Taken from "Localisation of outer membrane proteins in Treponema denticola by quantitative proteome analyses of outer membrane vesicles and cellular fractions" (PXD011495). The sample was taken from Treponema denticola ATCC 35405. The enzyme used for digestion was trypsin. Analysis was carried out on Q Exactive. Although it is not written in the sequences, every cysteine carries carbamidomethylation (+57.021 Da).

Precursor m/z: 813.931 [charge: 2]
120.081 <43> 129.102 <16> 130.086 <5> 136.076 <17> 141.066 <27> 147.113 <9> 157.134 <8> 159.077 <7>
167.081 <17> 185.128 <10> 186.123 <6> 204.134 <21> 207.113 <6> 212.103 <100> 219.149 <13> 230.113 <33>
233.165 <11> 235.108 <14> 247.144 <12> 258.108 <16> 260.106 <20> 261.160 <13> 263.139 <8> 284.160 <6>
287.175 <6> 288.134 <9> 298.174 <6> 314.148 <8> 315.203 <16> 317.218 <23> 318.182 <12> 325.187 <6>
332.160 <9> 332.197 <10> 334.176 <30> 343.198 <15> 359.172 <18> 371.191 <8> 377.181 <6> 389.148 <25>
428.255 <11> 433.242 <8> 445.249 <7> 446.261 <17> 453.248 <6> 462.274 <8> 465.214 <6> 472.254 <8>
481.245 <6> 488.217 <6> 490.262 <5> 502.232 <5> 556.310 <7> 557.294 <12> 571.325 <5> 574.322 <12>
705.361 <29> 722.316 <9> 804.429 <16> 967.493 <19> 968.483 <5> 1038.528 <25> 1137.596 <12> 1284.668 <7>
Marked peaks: 147.11 [y1], 204.13 [y2], 317.22 [y3], 446.26 [y4], 574.32 [y5], 705.36 [y6], 804.43 [y7], 967.49 [y8], 1038.53 [y9], 1137.60 [y10], 1284.67 [y11], 159.08 [b2], 230.11 [b3], 343.20 [b4], 490.26 [b5], 129.10 [y1-H2O], 130.09 [y1-NH3], 186.12 [y2-H2O], 556.31 [y5-H2O], 557.29 [y5-NH3], 141.07 [b2-H2O], 212.10 [b3-H2O], 325.19 [b4-H2O], 472.25 [b5-H2O], 571.33 [b6-H2O], 315.20 [a4], 462.27 [a5], 157.13 [int. AL-CO], 185.13 [int. AL], 207.11 [int. AY-CO], 219.15 [int. FV-CO], 233.17 [int. LF-CO], 235.11 [int. AY], 247.14 [int. FV], 258.11 [int. QE], 260.11 [int. MQ], 261.16 [int. LF], 263.14 [int. YV], 318.18 [int. FVA], 332.20 [int. ALF], 334.18 [int. VAY], 359.17 [int. VMQ], 371.19 [int. QEL], 389.15 [int. MQE], 433.24 [int. TALF], 465.21 [int. AYVM], 481.25 [int. FVAY], 488.22 [int. VMQE], 502.23 [int. MQEL], 120.08 [imm(F)], 136.08 [imm(Y)]
Leading candidate: GTALFVAYVMQELGK
Probability: 99%
Mods: none
Calculated mass: 1625.8487 Da
Explained intensity: 88%
Cleavages seen: 13 of 14
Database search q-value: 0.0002
Stretches of unproven order: G1-T2